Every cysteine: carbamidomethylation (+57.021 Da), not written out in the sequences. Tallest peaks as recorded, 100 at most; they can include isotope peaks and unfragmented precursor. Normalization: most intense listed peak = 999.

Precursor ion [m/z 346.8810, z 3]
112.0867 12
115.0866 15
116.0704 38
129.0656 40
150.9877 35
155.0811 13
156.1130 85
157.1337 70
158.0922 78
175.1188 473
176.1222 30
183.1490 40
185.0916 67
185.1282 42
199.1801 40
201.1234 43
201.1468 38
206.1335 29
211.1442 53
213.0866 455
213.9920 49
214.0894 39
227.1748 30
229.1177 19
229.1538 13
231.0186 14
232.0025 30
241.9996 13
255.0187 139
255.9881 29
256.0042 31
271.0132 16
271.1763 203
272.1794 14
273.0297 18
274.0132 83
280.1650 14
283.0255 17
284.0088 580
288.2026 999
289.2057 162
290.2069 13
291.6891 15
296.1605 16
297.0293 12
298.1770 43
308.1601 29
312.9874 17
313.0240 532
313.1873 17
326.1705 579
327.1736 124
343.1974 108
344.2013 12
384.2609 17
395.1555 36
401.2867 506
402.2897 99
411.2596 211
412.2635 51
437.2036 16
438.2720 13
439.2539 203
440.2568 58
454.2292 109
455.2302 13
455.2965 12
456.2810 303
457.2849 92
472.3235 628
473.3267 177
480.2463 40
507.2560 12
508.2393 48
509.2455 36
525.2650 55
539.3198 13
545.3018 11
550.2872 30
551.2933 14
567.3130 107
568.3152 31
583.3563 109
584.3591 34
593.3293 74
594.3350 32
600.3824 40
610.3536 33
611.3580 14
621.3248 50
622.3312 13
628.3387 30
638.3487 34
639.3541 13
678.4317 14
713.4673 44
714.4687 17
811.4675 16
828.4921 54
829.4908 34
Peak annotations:
288.2026 → y2
472.3235 → y4
326.1705 → b3
401.2867 → y3
175.1188 → y1
213.0866 → internal PD
411.2596 → a4
439.2539 → b4
271.1763 → y2-NH3
473.3267 → y4 isotope
289.2057 → y2 isotope
327.1736 → b3 isotope
583.3563 → y5-NH3
454.2292 → internal PDLQ
567.3130 → b5
402.2897 → y3 isotope
158.0922 → y1-NH3
157.1337 → internal AI-CO
185.0916 → internal PD-CO
440.2568 → b4 isotope
525.2650 → internal PDLQA
828.4921 → y7
211.1442 → b2
412.2635 → a4 isotope
621.3248 → b6-NH3
713.4673 → y6
298.1770 → a3
201.1234 → internal DL-CO
185.1282 → internal AI
199.1801 → internal IL-CO
600.3824 → y5
183.1490 → a2
214.0894 → internal PD isotope
201.1468 → y3^2+
584.3591 → y5-NH3 isotope
638.3487 → b6
829.4908 → y7 isotope
610.3536 → a6
568.3152 → b5 isotope
227.1748 → internal IL
550.2872 → b5-NH3
176.1222 → y1 isotope
308.1601 → b3-H2O
229.1177 → internal DL
714.4687 → y6 isotope
313.1873 → internal LQA
384.2609 → y3-NH3
811.4675 → y7-NH3
272.1794 → y2-NH3 isotope
611.3580 → a6 isotope
551.2933 → b5-NH3 isotope
290.2069 → y2 2nd isotope
455.2302 → internal PDLQ isotope
539.3198 → a5
639.3541 → b6 isotope
622.3312 → b6-NH3 isotope
455.2965 → y4-NH3
112.0867 → Imm-R-NH3
Best candidate: LPDLQAILR (prob. 99%)
Mass error: -2.1 ppm
Share of listed intensity explained: 70%
Backbone bonds with an ion: 7 of 8

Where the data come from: The sample was prepared from Homo sapiens. The proteins were cleaved with trypsin. The peptide ions were fragmented by HCD.